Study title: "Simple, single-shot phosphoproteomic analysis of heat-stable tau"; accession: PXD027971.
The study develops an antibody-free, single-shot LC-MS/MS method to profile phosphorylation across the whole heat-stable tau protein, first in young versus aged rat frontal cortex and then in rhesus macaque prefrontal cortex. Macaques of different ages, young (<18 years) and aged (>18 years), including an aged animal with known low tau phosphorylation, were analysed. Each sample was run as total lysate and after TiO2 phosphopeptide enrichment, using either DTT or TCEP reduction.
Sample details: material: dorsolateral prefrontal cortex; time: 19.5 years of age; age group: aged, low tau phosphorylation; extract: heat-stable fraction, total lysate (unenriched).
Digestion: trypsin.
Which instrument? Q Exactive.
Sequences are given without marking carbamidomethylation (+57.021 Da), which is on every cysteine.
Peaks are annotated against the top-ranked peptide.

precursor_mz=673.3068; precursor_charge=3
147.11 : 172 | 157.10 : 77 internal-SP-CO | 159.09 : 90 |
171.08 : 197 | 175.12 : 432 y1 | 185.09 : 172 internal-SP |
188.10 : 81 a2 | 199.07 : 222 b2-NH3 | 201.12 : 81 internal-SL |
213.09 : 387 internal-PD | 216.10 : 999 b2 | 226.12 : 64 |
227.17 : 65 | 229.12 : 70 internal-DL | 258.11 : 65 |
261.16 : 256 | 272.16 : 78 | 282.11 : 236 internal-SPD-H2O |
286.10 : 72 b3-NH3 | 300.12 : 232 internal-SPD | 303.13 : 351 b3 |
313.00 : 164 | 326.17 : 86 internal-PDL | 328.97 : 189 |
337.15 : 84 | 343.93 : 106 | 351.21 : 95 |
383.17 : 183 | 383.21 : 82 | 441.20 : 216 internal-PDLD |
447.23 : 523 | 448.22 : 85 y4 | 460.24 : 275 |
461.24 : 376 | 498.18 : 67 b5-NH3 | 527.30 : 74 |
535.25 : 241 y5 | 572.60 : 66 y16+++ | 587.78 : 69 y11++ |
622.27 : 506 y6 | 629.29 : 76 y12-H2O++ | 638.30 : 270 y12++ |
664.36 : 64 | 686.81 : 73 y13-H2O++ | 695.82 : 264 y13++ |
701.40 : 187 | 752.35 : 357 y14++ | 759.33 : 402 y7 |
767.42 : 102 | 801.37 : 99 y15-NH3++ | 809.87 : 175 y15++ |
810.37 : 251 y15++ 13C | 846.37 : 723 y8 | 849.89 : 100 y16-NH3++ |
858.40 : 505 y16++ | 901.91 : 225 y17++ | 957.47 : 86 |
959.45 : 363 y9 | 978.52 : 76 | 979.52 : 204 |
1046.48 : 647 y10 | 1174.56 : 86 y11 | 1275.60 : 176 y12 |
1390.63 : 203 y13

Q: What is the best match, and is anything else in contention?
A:
1) TNSPDLDTQSLSHSSGTDR | 99%